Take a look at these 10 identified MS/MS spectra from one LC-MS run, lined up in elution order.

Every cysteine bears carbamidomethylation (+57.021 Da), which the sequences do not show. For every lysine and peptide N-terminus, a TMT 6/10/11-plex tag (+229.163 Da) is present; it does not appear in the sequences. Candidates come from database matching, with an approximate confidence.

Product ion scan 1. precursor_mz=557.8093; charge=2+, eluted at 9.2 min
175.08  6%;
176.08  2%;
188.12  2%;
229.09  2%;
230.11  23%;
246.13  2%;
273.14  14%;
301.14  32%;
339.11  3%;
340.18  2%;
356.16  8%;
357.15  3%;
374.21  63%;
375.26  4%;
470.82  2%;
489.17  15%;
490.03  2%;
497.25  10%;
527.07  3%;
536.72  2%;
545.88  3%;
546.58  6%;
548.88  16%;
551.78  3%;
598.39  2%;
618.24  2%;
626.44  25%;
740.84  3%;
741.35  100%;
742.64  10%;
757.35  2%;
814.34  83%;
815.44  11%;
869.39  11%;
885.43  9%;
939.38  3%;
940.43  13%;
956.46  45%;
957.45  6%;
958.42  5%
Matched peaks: 175.08 is y1 +R | 246.13 is y2 +A | 374.21 is y3 +Q | 489.17 is y4 +D | 618.24 is y5 +E | 814.34 is y7 +PV | 301.14 is b1 +A | 497.25 is b3 +PV | 626.44 is b4 +E | 741.35 is b5 +D | 869.39 is b6 +Q | 940.43 is b7 +A | 229.09 is y2-NH3 | 356.16 is y3-H2O | 273.14 is a1 | 548.88 is precursor-H2O^2 | 375.26 is y3+i | 490.03 is y4+i | 815.44 is y7+i
Leading candidate: APVEDQAR, 0.99
Observed mass: 1113.604 Da

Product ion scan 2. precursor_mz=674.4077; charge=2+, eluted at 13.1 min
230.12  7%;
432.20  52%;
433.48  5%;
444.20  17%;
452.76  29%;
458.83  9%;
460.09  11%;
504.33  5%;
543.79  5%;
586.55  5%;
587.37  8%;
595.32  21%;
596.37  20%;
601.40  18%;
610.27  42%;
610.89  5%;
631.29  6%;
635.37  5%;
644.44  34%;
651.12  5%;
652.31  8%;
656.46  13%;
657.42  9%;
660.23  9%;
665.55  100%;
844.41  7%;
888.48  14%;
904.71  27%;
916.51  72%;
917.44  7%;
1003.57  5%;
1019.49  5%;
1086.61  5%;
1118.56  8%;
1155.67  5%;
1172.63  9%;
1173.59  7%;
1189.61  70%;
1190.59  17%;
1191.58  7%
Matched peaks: 432.20 is y4 | 904.71 is y6 +KD | 452.76 is y6^2 | 1019.49 is y7 +D | 444.20 is b2 +VD | 916.51 is b4 +KD | 458.83 is b4^2 | 1086.61 is b6 +AV | 543.79 is b6^2 | 587.37 is b7^2 +S | 1155.67 is b7-H2O | 888.48 is a4 | 665.55 is precursor-H2O^2 | 917.44 is b4+i
Leading candidate: VDKDAVSR, 0.95
Observed mass: 1346.801 Da

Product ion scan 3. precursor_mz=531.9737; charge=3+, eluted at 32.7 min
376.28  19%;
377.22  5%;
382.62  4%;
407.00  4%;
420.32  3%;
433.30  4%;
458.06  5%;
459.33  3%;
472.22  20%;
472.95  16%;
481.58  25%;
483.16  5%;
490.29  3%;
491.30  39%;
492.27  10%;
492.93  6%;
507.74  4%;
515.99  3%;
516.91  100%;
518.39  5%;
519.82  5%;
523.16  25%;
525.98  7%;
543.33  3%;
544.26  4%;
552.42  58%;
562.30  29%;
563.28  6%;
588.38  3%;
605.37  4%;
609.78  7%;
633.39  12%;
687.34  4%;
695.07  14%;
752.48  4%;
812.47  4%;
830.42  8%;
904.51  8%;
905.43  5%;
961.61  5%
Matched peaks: 376.28 is y1 +K | 491.30 is y2 +D | 562.30 is y3 +A | 633.39 is y4 +A | 382.62 is y5^2 +M | 433.30 is y6^2 +T | 830.42 is b6 | 961.61 is b7 +M | 481.58 is b7^2 | 516.91 is b8^2 +A | 552.42 is b9^2 +A | 609.78 is b10^2 +D | 812.47 is b6-H2O | 472.22 is b7-H2O^2 | 507.74 is b8-H2O^2 | 543.33 is b9-H2O^2 | 459.33 is a3 | 588.38 is a4 | 377.22 is y1+i | 492.27 is y2+i | 563.28 is y3+i
Leading candidate: LSGELTMAADK, 0.99
Observed mass: 1592.899 Da

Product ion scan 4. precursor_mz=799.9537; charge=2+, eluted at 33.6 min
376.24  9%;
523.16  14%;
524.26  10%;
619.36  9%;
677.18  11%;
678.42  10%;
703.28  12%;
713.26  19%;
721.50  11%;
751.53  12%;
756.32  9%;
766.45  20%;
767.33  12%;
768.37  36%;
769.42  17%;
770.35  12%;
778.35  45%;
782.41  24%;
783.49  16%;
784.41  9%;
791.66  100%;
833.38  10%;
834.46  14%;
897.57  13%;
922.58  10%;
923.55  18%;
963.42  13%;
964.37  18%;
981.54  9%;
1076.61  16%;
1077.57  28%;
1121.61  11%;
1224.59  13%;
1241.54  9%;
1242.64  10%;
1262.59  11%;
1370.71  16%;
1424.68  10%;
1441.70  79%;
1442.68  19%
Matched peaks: 376.24 is y1 +K | 619.36 is y4 +TAA | 766.45 is y5 +F | 922.58 is y7 +GV | 677.18 is b4 | 833.38 is b6 +GV | 963.42 is b7-NH3 | 767.33 is y5+i
Leading candidate: GFNEGVFTAAK, 0.90
Observed mass: 1597.893 Da

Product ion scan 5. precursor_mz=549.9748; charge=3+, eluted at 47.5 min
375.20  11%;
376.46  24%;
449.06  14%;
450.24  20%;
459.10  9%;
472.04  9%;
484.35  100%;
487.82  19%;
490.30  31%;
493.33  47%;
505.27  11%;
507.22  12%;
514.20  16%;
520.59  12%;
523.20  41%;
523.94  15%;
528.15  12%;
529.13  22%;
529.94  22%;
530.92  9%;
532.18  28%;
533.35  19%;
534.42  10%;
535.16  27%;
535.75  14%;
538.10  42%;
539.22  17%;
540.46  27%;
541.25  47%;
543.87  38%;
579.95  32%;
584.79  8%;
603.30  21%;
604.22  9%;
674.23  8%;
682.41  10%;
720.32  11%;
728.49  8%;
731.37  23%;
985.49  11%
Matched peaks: 375.20 is y3 +SLR | 490.30 is y4 +D | 603.30 is y5 +L | 674.23 is y6 +A | 731.37 is y7 +G | 459.10 is b7^2 | 487.82 is b8^2 +G | 523.20 is b9^2 +A | 579.95 is b10^2 +L | 450.24 is b7-H2O^2 | 728.49 is b13-H2O^2 | 543.87 is precursor-H2O^3 | 604.22 is y5+i
Leading candidate: VTLSGTEGALDSLR, 0.90
Observed mass: 1646.903 Da

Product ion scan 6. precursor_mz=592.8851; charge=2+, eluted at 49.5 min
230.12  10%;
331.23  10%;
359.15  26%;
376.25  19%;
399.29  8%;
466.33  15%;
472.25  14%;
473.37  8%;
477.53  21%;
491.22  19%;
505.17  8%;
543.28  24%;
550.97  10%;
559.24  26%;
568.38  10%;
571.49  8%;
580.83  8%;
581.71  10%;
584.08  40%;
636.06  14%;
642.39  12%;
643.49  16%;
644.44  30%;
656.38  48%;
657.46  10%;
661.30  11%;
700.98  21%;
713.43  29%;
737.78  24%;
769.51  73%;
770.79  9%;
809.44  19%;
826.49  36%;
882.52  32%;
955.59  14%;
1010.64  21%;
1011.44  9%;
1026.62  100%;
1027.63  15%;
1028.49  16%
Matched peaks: 642.39 is y5 | 713.43 is y6 +A | 826.49 is y7 +I | 359.15 is b1 +E | 472.25 is b2 +I | 543.28 is b3 +A | 656.38 is b4 +L | 769.51 is b5 +I | 882.52 is b6 +L | 1010.64 is b7 +Q | 809.44 is y7-NH3 | 331.23 is a1 | 584.08 is precursor-H2O^2 | 657.46 is b4+i
Leading candidate: EIALILQR, 0.99
Observed mass: 1183.756 Da

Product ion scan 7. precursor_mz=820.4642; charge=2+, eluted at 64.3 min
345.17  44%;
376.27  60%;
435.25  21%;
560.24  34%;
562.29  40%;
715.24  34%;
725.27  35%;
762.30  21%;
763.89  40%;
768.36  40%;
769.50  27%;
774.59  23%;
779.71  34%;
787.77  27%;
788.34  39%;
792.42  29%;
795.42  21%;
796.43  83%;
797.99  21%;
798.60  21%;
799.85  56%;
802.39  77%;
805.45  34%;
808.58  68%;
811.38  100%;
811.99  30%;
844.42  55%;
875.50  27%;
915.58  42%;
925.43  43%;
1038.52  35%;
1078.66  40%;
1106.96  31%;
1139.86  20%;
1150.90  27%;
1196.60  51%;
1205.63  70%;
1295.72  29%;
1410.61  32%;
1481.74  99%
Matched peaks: 376.27 is y1 +K | 562.29 is y2 +W | 725.27 is y3 +Y | 796.43 is y4 +A | 925.43 is y5 +E | 1038.52 is y6 +L | 1196.60 is y8 +GT | 1295.72 is y9 +V | 345.17 is b1 +D | 715.24 is b5 | 844.42 is b6 +E | 915.58 is b7 +A | 1078.66 is b8 +Y | 811.38 is precursor-H2O^2
Leading candidate: DVGTLEAYWK, 0.99
Observed mass: 1638.914 Da

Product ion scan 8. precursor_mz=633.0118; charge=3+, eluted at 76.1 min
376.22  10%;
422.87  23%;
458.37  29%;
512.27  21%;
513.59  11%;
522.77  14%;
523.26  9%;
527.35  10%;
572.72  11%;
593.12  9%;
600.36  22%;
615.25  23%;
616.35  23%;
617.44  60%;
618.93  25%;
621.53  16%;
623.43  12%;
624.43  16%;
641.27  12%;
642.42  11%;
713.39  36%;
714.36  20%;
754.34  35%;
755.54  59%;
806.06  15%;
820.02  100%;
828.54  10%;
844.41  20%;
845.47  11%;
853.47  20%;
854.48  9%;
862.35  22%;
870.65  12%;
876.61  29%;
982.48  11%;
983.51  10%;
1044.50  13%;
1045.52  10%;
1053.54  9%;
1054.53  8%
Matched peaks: 512.27 is y4 | 641.27 is y5 +E | 754.34 is y6 +L | 853.47 is y7 +V | 982.48 is y8 +E | 1053.54 is y9 +A | 527.35 is y9^2 | 593.12 is y10^2 +M | 806.06 is y15^2 | 600.36 is b5 | 713.39 is b6 +L | 844.41 is b7 +M | 458.37 is b8^2 +A | 1044.50 is b9 +E | 522.77 is b9^2 | 714.36 is b6+i | 845.47 is b7+i | 854.48 is y7+i | 1045.52 is b9+i
Leading candidate: GAANGLMAEVLESHIR, 0.99
Observed mass: 1896.014 Da

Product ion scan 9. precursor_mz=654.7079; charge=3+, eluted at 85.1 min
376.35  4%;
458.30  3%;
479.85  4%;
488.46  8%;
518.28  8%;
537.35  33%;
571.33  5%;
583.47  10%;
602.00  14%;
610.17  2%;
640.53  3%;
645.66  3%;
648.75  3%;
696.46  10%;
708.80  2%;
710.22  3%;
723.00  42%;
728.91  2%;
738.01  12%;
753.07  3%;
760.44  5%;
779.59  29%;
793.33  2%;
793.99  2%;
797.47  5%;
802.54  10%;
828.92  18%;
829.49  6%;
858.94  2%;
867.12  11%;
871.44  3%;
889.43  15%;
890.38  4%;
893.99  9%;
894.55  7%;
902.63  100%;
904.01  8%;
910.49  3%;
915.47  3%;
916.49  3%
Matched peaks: 518.28 is y4 | 760.44 is y6 +LE | 889.43 is y7 +E | 738.01 is y10^2 +LKD | 802.54 is y11^2 +E | 537.35 is b5^2 | 602.00 is b6^2 +E | 723.00 is b8^2 +LE | 779.59 is b9^2 +I | 828.92 is b10^2 +V | 894.55 is b11^2 +M | 890.38 is y7+i
Leading candidate: EELKDELEIVMR, 0.99
Observed mass: 1961.102 Da

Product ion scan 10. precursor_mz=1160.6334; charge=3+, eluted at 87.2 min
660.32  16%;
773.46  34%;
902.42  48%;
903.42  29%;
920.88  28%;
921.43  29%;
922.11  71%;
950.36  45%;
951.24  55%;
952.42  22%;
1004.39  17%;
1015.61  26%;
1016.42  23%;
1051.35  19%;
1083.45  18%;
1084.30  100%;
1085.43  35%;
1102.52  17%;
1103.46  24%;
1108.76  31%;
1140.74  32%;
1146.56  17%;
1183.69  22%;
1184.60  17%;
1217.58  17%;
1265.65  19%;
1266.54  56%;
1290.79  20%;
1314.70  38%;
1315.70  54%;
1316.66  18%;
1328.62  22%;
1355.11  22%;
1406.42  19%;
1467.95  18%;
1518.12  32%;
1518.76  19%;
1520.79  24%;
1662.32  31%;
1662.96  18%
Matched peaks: 950.36 is y8 | 921.43 is y14^2 | 1083.45 is y17^2 +PLD | 1518.12 is y25^2 | 660.32 is b4 | 773.46 is b5 +L | 902.42 is b6 +E | 1015.61 is b7 +I | 1102.52 is b8 +S | 1314.70 is b10 +VL | 1265.65 is b19^2 | 1183.69 is b9-H2O | 903.42 is b6+i | 1184.60 is b9-H2O+i
Leading candidate: TDTLLEISVLPLDSYAKPDIEANYQGR, 0.90
Observed mass: 3478.878 Da

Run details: The sample is from Escherichia coli. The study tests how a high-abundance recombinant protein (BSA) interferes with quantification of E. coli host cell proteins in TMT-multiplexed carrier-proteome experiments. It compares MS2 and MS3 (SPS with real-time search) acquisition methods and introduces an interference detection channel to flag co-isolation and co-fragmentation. Recorded for this sample: strain: DH5-alpha; material: cell lysate digest; medium: LB broth. Digested with trypsin. For these measurements the instrument was Orbitrap Fusion and fragmentation was done by CID. Fragment tolerance: 0.5 m/z.